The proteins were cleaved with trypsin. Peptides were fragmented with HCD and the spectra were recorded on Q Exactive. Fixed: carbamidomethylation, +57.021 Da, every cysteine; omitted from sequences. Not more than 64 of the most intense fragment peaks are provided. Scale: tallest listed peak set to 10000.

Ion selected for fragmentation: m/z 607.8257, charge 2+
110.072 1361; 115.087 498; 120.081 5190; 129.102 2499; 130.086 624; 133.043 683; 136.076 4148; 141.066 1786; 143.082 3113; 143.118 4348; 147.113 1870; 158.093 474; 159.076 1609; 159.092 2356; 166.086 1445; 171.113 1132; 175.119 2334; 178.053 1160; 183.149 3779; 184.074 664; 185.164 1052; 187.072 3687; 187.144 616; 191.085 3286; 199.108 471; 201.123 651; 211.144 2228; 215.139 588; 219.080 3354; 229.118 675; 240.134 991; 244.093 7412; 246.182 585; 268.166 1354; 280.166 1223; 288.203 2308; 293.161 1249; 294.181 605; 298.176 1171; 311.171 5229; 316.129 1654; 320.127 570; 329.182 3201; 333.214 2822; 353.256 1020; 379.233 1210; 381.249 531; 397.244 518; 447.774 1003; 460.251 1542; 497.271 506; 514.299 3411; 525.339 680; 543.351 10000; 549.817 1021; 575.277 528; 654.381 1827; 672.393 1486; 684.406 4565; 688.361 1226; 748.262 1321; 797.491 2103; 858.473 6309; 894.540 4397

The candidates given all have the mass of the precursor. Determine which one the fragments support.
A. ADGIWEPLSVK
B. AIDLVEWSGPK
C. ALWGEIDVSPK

A, which is ADGIWEPLSVK. The b and y ions that match come to 8 for A, 1 for B and 1 for C.

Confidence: very strong
Fragment annotation: y1-H2O at 129.10; y1-NH3 at 130.09; y1 at 147.11; a2 at 159.08; imm(W) at 159.09; b2 at 187.07; b3 at 244.09; y2 at 246.18; internal-PLS-H2O at 280.17; internal-PLS at 298.18; y3 at 333.21; internal-PLSV at 397.24; y5-H2O at 525.34; y5 at 543.35; y6-H2O at 654.38; y6 at 672.39; y7 at 858.47